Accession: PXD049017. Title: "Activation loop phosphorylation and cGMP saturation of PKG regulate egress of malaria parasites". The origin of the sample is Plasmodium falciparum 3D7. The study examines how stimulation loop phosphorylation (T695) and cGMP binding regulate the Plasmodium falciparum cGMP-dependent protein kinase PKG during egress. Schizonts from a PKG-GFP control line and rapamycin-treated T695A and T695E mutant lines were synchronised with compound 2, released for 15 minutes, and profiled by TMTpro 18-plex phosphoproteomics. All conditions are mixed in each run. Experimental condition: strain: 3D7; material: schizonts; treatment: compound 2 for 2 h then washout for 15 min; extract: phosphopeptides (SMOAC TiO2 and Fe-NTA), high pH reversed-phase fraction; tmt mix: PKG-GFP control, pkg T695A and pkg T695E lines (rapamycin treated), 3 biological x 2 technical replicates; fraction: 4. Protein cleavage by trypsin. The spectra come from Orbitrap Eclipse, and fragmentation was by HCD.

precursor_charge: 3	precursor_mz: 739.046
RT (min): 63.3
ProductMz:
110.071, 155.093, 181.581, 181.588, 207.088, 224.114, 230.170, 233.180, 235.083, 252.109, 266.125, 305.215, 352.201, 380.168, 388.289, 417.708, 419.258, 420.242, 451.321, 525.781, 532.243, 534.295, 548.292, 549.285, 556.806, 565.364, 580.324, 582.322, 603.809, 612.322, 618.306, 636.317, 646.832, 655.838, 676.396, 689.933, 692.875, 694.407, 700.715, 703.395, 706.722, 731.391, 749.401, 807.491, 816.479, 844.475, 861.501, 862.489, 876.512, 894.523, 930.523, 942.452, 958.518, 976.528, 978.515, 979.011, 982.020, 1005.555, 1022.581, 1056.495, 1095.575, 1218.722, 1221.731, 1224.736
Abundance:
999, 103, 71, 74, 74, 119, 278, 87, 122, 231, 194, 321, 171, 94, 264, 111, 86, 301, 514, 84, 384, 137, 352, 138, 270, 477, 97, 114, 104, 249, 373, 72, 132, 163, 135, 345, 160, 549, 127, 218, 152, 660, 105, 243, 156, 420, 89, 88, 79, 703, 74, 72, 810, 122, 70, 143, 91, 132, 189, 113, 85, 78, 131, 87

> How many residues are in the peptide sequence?
The peptide is 13 residues long.

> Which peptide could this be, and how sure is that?
(tmtpro)-DES(ph)LINHQSIENK(tmtpro), probability 99%

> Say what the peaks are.
451.32 = y(1), 565.36 = y(2), 694.41 = y(3), 807.49 = y(4), 894.52 = y(5), 1022.58 = y(6), 580.32 = y(7)^2, 420.24 = b(1), 549.29 = b(2), 942.45 = b(5), 1056.50 = b(6), 676.40 = y(3)-H2O, 876.51 = y(5)-H2O, 1005.56 = y(6)-NH3, 618.31 = b(3)-H3PO4, 731.39 = b(4)-H3PO4, 844.48 = b(5)-H3PO4, 958.52 = b(6)-H3PO4, 1095.58 = b(7)-H3PO4, 548.29 = b(7)-H3PO4^2, 612.32 = b(8)-H3PO4^2, 655.84 = b(9)-H3PO4^2, 224.11 = int. NH-CO, 252.11 = int. NH, 266.13 = int. HQ, 380.17 = int. NHQ, 110.07 = immonium H, 305.22 = cleaved tag

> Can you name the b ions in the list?
b1, b2, b5 and b6.

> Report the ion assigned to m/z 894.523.
Peak at m/z 894.523, assigned y(5): the last 5 residues (SIENK), charge 1+.

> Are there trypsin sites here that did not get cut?
Missed cleavages: none.